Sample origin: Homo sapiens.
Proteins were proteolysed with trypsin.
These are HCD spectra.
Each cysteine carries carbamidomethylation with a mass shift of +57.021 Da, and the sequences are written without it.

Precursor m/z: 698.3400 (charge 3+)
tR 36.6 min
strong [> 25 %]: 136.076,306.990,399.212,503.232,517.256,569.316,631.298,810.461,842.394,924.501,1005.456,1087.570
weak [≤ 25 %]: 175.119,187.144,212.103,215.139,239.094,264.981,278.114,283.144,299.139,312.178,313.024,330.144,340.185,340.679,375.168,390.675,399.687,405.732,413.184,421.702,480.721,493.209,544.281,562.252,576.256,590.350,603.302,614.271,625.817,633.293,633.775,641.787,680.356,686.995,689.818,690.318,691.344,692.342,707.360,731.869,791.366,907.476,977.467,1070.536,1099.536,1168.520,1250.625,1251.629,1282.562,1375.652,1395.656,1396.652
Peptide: RMTQNPNYYNLQGISHR as its M+1 isotope (good, 90%)
Modifications: none
Formula: C89H138N30O27S
Monoisotopic mass: 2091.0068 Da
Cleavages seen: 11 of 16
Source protein: U5 small nuclear ribonucleoprotein 200 kDa helicase (SNRNP200, O75643)
Taxon: Homo sapiens
Precursor neutral mass: 2091.998 Da (M+1 peak)
Ions assigned: 631.298 b5, 569.316 y5, 136.076 immonium Y, 842.394 b7, 924.501 y8, 1005.456 b8, 503.232 b8++, 810.461 y7, 399.212 y3, 1087.570 y9, 517.256 b4, 212.103 internal NP, 1282.562 b10, 175.119 y1, 977.467 a8, 421.702 b7++, 907.476 y8-NH3, 1168.520 b9, 413.184 b7-NH3++, 1070.536 y9-NH3, 312.178 y2, 1251.629 y10 isotope, 1250.625 y10, 641.787 b10++, 278.114 internal NY, 614.271 b5-NH3, 603.302 a5, 625.817 y10++, 375.168 internal PNY, 1396.652 b11 isotope, 576.256 b9-NH3++, 544.281 y9++, 690.318 b11-NH3++ isotope, 340.679 y6-NH3++, 1395.656 b11, 689.818 b11-NH3++, 340.185 y6-H2O++, 405.732 y7++